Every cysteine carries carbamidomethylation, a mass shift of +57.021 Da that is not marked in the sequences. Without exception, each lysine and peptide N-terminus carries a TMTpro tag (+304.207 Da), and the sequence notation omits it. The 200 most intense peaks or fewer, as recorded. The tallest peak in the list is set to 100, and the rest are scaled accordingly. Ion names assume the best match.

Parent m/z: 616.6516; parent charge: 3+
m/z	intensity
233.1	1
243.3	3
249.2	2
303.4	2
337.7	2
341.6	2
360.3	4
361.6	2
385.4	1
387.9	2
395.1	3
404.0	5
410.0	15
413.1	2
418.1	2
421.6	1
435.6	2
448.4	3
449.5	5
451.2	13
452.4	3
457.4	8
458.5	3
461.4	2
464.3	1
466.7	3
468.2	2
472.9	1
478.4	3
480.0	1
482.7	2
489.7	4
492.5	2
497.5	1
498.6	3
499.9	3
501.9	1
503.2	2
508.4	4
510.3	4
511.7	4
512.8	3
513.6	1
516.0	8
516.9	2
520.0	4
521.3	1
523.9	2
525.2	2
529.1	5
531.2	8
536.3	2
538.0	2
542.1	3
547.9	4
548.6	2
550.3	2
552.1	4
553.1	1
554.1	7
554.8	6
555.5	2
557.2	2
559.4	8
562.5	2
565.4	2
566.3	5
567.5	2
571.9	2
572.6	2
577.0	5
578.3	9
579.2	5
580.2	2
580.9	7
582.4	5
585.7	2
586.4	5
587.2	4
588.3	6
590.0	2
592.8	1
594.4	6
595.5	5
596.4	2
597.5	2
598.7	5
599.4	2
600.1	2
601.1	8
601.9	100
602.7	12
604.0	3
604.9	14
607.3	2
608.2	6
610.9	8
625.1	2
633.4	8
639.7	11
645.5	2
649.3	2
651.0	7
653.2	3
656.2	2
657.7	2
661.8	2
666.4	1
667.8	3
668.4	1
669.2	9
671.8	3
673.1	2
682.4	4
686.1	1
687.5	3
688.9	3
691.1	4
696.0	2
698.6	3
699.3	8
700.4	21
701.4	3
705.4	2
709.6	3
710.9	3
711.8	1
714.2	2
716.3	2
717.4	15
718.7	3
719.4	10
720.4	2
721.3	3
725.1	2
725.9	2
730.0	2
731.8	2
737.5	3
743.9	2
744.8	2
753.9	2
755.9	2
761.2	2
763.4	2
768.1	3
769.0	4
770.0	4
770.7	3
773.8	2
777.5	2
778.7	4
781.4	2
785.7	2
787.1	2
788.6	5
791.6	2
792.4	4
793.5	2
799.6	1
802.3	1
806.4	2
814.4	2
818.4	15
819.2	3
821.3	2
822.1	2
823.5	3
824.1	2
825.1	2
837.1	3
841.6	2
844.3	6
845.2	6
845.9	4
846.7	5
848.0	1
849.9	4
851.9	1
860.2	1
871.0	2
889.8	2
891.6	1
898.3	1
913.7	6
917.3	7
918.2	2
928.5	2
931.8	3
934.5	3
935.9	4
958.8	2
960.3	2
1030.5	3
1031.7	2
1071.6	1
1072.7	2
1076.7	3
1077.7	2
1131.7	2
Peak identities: 700.4 is y6-NH3; 717.4 is y6; 410.0 is b5 2+; 818.4 is b5; 719.4 is b4; 516.0 is y9 2+; 588.3 is b3; 819.2 is b5 isotope; 1030.5 is y9; 1031.7 is y9 isotope; 1131.7 is b8; 720.4 is b4 isotope
What it could be:
1. PADMVIEAYGHGQR (99%)
Precursor error: +0.5 ppm
Matched intensity: 13%
Backbone bonds with an ion: 4 of 13
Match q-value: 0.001
Taxon: Mus musculus
Measured neutral mass: 1846.933 Da
Order not fixed by the main ion series: P1-D3, I6-A8, Y9-R14

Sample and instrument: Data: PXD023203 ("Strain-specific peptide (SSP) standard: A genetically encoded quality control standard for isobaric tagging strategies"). Sampled organism(s): Mus musculus. A TMTpro 16-plex reference sample built from liver proteomes of eight genetically divergent mouse strains serves as a standard to measure reporter-ion interference, using peptides carrying strain-specific missense variants. The same mixed standard was injected in triplicate with three acquisition methods (high-resolution MS2, SPS-MS3, real-time-search MS3), each with and without FAIMS ion mobility. Recorded for this sample: material: liver; mixed channels: liver from 8 mouse strains (129S1/SvImJ, A/J, C57BL/6J, CAST/EiJ, NOD/ShiLtJ, NZO/HlLtJ, PWK/PhJ, WSB/EiJ). Digestion of the proteins employed trypsin. Instrument used: Orbitrap Eclipse. Fragmentation used: CID. Fragment masses are of low resolution, good to about 0.5 m/z.